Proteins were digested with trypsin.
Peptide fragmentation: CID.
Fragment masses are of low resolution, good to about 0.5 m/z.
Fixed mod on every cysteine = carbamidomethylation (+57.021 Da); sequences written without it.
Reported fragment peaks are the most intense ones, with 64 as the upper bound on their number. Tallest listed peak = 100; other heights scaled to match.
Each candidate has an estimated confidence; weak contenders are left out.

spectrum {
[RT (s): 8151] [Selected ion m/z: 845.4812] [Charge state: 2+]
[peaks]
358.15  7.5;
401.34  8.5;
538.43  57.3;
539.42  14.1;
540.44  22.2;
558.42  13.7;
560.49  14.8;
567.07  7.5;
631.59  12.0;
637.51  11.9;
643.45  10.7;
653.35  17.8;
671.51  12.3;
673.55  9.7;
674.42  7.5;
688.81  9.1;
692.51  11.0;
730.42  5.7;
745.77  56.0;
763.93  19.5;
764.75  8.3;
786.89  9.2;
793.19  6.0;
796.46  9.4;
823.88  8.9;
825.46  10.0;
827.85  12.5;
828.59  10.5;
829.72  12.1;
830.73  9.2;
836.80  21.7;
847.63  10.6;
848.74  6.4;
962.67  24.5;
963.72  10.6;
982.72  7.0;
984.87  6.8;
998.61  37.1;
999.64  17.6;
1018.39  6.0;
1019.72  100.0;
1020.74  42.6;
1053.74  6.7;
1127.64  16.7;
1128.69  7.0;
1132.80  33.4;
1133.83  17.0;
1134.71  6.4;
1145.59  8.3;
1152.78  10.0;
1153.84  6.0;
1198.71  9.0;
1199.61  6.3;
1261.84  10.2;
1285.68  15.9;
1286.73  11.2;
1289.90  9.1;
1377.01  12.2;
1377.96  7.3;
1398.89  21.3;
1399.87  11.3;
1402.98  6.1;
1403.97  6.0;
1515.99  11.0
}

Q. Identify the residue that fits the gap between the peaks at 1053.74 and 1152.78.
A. The separation is 99.04, consistent with valine (V) at residue mass 99.07.

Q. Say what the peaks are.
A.
538.43 → y(4)+
637.51 → y(5)+ +V
847.63 → y(7)+ +PL
962.67 → y(8)+ +D
1019.72 → y(9)+ +G
1132.80 → y(10)+ +I
567.07 → y(10)++
1261.84 → y(11)+ +E
631.59 → y(11)++
1377.01 → y(12)+ +D
745.77 → y(13)++ +I
558.42 → b(5)+
671.51 → b(6)+ +I
1053.74 → b(10)+
1152.78 → b(11)+ +V
1289.90 → b(12)+ +H
1402.98 → b(13)+ +L
1515.99 → b(14)+ +I
540.44 → b(5)-H2O+
825.46 → b(8)-H2O+
643.45 → a(6)+
401.34 → y(3)+ or a(4)+
836.80 → p-H2O++
539.42 → y(4)+ 13C
848.74 → y(7)+ 13C
963.72 → y(8)+ 13C
1020.74 → y(9)+ 13C
1133.83 → y(10)+ 13C
1153.84 → b(11)+ 13C
1377.96 → y(12)+ 13C
1403.97 → b(13)+ 13C

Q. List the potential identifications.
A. TVIDEIGDPLVHLIR
Chance of being right: 0.99
Lower-ranked matches: none